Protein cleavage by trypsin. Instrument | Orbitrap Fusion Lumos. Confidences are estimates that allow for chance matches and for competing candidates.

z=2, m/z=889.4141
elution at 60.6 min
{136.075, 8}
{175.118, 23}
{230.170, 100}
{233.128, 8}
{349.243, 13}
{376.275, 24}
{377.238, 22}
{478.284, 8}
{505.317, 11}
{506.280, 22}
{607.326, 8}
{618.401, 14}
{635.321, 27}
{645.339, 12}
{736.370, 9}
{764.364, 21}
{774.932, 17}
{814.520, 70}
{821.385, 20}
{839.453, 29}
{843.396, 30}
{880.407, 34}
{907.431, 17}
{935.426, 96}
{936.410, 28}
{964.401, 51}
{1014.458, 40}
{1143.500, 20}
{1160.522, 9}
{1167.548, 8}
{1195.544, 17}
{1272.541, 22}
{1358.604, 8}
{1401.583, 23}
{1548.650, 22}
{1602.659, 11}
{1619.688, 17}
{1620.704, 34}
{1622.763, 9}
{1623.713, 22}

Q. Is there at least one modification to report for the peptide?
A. Yes. On the peptide: a TMT 6/10/11-plex tag on the N-terminus.

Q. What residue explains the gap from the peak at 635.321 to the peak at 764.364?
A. The observed gap, 129.043, agrees with the residue mass of glutamate (E), 129.043.

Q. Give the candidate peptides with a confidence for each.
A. [+229.1629]-FEEEGNPYYSSAR
Confidence: 99%

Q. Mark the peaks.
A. 136.08 [immonium Y]; 175.12 [y1]; 230.17 [intact tag]; 349.24 [a1]; 377.24 [b1]; 478.28 [a2]; 506.28 [b2]; 607.33 [a3]; 635.32 [b3]; 736.37 [a4]; 764.36 [b4]; 821.39 [b5]; 843.40 [y7]; 880.41 [parent-18^2]; 907.43 [a6]; 935.43 [b6]; 1014.46 [y9]; 1143.50 [y10]; 1167.55 [a8]; 1195.54 [b8]; 1272.54 [y11]; 1358.60 [b9]; 1401.58 [y12]

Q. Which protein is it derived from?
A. methylcrotonoyl-CoA carboxylase (MCCC2, A0ABI8ABF5), residues 555 to 567.

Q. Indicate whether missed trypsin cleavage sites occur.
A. None present.

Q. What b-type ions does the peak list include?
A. b1, b2, b3, b4, b5, b6, b8 and b9.

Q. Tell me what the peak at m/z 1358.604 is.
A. The peak at m/z 1358.604 is assigned to b9, which represents the first 9 residues (FEEEGNPYY), charge 1+.